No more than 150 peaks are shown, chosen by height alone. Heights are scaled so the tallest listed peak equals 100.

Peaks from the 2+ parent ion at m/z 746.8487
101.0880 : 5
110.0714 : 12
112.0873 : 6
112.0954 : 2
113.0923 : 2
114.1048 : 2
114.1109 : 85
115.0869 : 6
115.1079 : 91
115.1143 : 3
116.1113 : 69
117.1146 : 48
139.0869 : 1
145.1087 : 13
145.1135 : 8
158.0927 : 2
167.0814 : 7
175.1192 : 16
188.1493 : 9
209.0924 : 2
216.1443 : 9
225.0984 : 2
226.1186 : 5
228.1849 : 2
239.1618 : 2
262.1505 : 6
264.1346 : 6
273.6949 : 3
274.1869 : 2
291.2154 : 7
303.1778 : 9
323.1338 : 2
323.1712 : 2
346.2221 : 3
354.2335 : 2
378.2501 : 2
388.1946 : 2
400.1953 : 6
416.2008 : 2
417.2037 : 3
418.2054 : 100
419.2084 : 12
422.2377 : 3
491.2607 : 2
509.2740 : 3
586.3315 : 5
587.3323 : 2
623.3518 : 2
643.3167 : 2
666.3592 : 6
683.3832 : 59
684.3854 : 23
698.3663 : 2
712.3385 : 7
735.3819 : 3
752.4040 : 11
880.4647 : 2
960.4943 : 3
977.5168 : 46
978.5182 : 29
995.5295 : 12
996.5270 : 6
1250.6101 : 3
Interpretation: [iTRAQ4plex]-ASDPQS[Phospho]PPQVSR, probability 0.99
PTMs: an iTRAQ 4-plex tag on the N-terminus and phosphorylation on S6 | Formula: C56[13C]3H98N18[15N]O24P | Cleavages seen: 8 of 11 | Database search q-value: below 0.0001 | Protein match: Serine/threonine-protein kinase TAO1 (Taok1, Q5F2E8) | Taxon: Mus musculus | Precursor neutral mass: 1491.683 Da | Order not fixed by the main ion series: P4-Q5, P8-V10
Ions assigned: 112.09 R-17 immonium, 114.10 reporter ion, 114.11 reporter ion, 115.11 reporter ion, 115.11 reporter ion, 116.11 reporter ion, 117.11 reporter ion, 145.11 cleaved tag, 158.09 y(1)-17, 175.12 y(1), 188.15 a(1), 216.14 b(1), 226.12 internal-PQ, 262.15 y(2), 303.18 b(2), 323.17 internal-PPQ, 400.20 b(3)-18, 418.21 b(3), 419.21 b(3) isotope, 422.24 internal-PPQV, 509.27 internal-PPQVS, 586.33 y(5), 587.33 y(5) isotope, 643.32 b(5), 666.36 y(6)-17, 683.38 y(6), 684.39 y(6) isotope, 712.34 b(6)-98, 752.40 y(7)-98, 880.46 y(8)-98, 977.52 y(9)-98, 978.52 y(9)-98 isotope

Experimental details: Sampled organism(s): Mus musculus. The sample: material: primary astrocytes; extract: singly phosphorylated peptides; fraction: 2. Proteolysis: trypsin. Spectra were acquired on Q Exactive.